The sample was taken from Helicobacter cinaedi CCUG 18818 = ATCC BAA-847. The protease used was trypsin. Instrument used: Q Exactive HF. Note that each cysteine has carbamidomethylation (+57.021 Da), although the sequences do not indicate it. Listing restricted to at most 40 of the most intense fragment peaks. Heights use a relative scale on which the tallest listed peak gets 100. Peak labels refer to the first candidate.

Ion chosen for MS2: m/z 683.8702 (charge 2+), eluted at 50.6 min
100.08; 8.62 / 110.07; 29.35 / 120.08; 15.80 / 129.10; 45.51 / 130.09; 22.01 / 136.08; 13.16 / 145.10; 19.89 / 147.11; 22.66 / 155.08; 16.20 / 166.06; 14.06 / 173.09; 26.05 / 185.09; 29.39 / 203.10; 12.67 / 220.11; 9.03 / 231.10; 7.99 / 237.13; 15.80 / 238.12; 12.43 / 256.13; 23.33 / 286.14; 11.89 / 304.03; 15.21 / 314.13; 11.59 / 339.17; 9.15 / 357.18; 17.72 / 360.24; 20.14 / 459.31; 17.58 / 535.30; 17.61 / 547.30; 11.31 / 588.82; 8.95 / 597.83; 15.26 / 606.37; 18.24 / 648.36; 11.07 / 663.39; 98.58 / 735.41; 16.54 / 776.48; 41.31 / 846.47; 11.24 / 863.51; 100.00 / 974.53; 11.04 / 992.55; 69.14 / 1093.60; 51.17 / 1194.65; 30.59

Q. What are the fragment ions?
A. imm(F) at 120.08, y_1-H2O+ at 129.10, y_1-NH3+ at 130.09, a_2+ at 145.10, y_1+ at 147.11, b_2-H2O+ at 155.08, b_2+ at 173.09, int TT-H2O at 185.09, int TT at 203.10, int TE at 231.10, b_3-H2O+ at 256.13, b_4-H2O+ at 357.18, y_3+ at 360.24, y_4+ at 459.31, y_10++ at 547.30, y_11-H2O++ at 588.82, y_11++ at 597.83, y_6+ at 663.39, y_7+ at 776.48, y_8+ at 863.51, y_9+ at 992.55, y_10+ at 1093.60, y_11+ at 1194.65

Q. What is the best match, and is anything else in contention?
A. ATTTESLGFVGRK (prob. 99%)